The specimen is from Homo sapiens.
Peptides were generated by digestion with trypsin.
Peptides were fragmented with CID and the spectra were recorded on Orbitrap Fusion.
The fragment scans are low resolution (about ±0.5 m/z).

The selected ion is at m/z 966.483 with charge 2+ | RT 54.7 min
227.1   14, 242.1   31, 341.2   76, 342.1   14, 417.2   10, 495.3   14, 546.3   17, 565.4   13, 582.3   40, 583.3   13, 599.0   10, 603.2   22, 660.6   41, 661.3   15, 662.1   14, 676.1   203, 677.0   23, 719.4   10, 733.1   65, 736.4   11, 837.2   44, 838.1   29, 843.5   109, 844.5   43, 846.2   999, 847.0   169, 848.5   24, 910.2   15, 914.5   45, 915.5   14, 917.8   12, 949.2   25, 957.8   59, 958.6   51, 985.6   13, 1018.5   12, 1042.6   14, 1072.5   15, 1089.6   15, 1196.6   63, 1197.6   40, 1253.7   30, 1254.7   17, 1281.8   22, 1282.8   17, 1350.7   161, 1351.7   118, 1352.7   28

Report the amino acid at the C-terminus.
Arginine [R].

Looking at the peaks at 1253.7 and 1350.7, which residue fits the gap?
The two peaks differ by 97.0; this matches proline (P), residue mass 97.1.

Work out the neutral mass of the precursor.
(m/z − 1.00728) × 2 = 1930.951 Da.

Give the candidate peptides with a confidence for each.
LQPENPGPGGAAPSLEQNR
ID confidence: 99%

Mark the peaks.
242.1 (b2), 417.2 (y3), 546.3 (y4), 582.3 (b5), 583.3 (b5 13C), 676.1 (y14++), 719.4 (b7-NH3), 733.1 (y15++), 736.4 (b7), 843.5 (y7), 844.5 (y7 13C), 846.2 (y17++), 914.5 (y8), 915.5 (y8 13C), 1089.6 (b12), 1196.6 (y12), 1197.6 (y12 13C), 1253.7 (y13), 1254.7 (y13 13C), 1350.7 (y14), 1351.7 (y14 13C)

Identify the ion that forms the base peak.
That's y17++ at m/z 846.2, in other words the last 17 residues (PENPGPGGAAPSLEQNR), charge 2+.

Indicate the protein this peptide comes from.
Ribosomal RNA processing protein 1 homolog B (RRP1B, Q14684), residues 409 to 427.

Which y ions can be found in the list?
y3, y4, y7, y8, y12, y13, y14, y15 and y17.

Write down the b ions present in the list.
b2, b5, b7 and b12.